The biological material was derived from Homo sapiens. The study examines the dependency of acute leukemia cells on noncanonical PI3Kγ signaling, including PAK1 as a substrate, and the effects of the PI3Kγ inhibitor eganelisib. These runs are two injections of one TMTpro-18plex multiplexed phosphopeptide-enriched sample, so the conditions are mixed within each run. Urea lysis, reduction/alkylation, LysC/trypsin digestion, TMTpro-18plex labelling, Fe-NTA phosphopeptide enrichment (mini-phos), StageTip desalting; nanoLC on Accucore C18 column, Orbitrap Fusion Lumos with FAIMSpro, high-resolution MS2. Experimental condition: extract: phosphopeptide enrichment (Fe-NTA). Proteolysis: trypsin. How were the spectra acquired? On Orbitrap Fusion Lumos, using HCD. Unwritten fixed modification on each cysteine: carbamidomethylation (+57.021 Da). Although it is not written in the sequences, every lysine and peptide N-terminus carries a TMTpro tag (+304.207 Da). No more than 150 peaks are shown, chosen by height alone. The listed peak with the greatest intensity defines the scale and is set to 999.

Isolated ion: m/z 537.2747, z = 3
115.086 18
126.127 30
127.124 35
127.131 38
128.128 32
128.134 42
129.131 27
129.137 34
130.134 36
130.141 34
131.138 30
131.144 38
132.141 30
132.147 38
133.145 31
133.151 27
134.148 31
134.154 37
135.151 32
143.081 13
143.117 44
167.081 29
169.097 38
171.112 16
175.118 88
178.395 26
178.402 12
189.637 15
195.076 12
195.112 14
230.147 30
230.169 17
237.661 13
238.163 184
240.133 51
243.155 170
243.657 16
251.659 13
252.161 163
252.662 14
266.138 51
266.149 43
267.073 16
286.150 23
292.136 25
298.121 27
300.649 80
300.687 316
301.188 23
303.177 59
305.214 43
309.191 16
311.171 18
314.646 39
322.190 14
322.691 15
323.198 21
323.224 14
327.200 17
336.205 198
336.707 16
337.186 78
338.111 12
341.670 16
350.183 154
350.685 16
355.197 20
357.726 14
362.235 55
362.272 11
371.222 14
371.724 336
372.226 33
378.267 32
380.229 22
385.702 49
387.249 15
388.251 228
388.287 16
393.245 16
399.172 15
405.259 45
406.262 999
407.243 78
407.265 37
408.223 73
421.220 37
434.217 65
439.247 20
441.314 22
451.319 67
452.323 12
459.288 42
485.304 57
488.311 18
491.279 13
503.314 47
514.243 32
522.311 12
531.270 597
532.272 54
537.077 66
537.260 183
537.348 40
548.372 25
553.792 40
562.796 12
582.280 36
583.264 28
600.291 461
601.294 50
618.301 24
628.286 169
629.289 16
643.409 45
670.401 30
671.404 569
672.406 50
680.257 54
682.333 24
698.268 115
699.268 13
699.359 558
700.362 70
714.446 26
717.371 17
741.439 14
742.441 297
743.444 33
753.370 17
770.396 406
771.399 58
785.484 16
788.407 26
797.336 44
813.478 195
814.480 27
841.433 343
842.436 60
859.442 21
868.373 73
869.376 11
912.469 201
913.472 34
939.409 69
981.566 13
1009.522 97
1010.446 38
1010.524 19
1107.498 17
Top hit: TPPAAAVS(ph)PMQR
Confidence: secure
Modified residues: phosphorylation on S8 | Molecular formula: C60[13C]7H114N17[15N]2O22PS | Monoisotopic mass: 1608.8020 Da | Bond coverage: 11 of 11 | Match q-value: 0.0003 | Taxon: Homo sapiens | Observed mass: 1608.802 Da | Order not fixed by the main ion series: none
Fragment matches:
115.086	int AA-28
126.127	reporter ion
127.124	reporter ion
127.131	reporter ion
128.128	reporter ion
128.134	reporter ion
129.131	reporter ion
129.137	reporter ion
130.134	reporter ion
130.141	reporter ion
131.138	reporter ion
131.144	reporter ion
132.141	reporter ion
132.147	reporter ion
133.145	reporter ion
133.151	reporter ion
134.148	reporter ion
134.154	reporter ion
135.151	reporter ion
143.081	int AA
143.117	int AV-28
169.097	int PA
171.112	int AV
175.118	y1
195.112	int PP
240.133	int PAA
266.138	y4^2
266.149	int PPA
267.073	int VS(ph)
286.150	y2-17
300.649	y5-98^2
303.177	y2
305.214	tag ion
311.171	int PAAA
337.186	int PPAA
338.111	int AVS(ph)
350.183	y6-98^2
350.685	y6-98^2 isotope
378.267	a1
385.702	y7-98^2
399.172	y6^2
406.262	b1
407.265	b1 isotope
408.223	int PPAAA
421.220	y8-98^2
434.217	y3
485.304	b2-18
503.314	b2
514.243	y4-17
531.270	y4
532.272	y4 isotope
553.792	y11-98^2
600.291	y5-98
601.294	y5-98 isotope
643.409	a4
671.404	b4
672.406	b4 isotope
680.257	y5-18
698.268	y5
699.268	y5 isotope
699.359	y6-98
700.362	y6-98 isotope
714.446	a5
742.441	b5
743.444	b5 isotope
770.396	y7-98
771.399	y7-98 isotope
785.484	a6
797.336	y6
813.478	b6
814.480	b6 isotope
841.433	y8-98
842.436	y8-98 isotope
868.373	y7
869.376	y7 isotope
912.469	y9-98
913.472	y9-98 isotope
939.409	y8
981.566	b8-98
1009.522	y10-98
1010.446	y9
1010.524	y10-98 isotope
1107.498	y10